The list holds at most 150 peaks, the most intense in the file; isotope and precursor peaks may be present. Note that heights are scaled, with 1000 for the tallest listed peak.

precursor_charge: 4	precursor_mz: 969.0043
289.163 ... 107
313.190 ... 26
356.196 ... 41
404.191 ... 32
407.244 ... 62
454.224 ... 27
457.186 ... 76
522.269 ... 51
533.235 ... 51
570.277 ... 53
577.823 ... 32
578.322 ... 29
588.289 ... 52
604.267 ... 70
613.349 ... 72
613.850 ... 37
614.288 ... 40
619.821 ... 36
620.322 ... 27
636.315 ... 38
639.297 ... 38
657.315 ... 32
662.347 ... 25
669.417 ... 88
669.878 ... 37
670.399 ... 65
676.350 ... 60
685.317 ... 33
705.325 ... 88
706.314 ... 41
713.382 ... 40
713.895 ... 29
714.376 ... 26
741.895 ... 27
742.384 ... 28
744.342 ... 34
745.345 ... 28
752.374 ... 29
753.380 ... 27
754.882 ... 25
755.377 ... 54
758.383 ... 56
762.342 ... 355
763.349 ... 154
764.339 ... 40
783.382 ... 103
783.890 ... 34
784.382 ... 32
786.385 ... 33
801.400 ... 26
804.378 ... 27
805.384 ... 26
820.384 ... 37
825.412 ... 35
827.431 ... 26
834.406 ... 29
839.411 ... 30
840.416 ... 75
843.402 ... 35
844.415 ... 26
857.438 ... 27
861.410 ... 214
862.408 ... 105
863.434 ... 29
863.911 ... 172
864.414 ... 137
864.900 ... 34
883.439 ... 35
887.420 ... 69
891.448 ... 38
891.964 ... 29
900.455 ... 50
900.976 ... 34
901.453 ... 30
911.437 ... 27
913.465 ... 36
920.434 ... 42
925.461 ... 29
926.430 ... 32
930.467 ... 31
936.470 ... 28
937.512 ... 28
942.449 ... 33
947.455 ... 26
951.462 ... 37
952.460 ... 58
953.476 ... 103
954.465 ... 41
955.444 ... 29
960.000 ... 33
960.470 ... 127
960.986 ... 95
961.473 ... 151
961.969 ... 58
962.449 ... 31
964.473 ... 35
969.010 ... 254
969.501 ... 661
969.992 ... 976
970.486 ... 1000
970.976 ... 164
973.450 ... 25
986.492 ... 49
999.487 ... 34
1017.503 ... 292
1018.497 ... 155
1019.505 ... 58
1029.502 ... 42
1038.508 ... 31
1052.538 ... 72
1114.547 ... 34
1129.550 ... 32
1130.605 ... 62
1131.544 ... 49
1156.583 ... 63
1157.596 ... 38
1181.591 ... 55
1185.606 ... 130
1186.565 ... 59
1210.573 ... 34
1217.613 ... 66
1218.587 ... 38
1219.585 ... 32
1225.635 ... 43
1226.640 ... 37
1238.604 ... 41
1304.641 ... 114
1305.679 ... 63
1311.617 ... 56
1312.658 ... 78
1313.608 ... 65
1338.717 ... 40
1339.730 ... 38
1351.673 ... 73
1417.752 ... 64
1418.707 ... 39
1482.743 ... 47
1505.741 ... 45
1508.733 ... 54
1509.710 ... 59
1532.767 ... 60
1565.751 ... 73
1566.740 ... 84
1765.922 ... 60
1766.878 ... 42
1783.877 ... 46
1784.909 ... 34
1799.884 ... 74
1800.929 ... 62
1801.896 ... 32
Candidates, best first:
  VNVTVRPGLAM(+15.99)ALSGSTEPC(+57.02)AQLSISSIGVVGTAEDNR (0.90)
Mods: oxidation on M11 and carbamidomethylation on C20
Calculated mass: 3871.9408 Da
Error: +12.2 ppm
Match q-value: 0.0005
Annotation: y2 at 289.163, y3 at 404.191, y4 at 533.235, y5 at 604.267, y6 at 705.325, y7 at 762.342, y8 at 861.410, y9 at 960.470, y10 at 1017.503, y11 at 1130.605, y12 at 1217.613, y13 at 1304.641, y14 at 1417.752, b3 at 313.190, b6 at 669.417, b11 2+ at 577.823, b12 2+ at 613.349, b13 2+ at 669.878, b18 2+ at 900.455, y7-H2O at 744.342, y8-H2O at 843.402, y9-H2O at 942.449, y10-H2O at 999.487, y18-NH3 at 1799.884, y27-NH3 2+ at 1351.673, b17-NH3 2+ at 827.431, b18-H2O 2+ at 891.448, b18-NH3 2+ at 891.964, b36-H2O 2+ at 1783.877, prec-H2O 4+ at 964.473, int. PC(+57.02)AQ at 457.186, int. PC(+57.02)AQL at 570.277, b11 2+ isotope at 578.322, b12 2+ isotope at 613.850, y7-H2O isotope at 745.345, y7 isotope at 763.349, y8 isotope at 862.408, y9 isotope at 961.473, y10 isotope at 1018.497, y10 2nd isotope at 1019.505

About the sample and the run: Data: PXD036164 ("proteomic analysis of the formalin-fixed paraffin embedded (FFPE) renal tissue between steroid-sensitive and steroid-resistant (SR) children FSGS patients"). Sample: Homo sapiens. Experimental condition: material: kidney biopsy, formalin-fixed paraffin-embedded; clinical group: focal segmental glomerulosclerosis (children). Digestion protease: trypsin. Acquisition details: instrument Q Exactive HF, fragmentation HCD.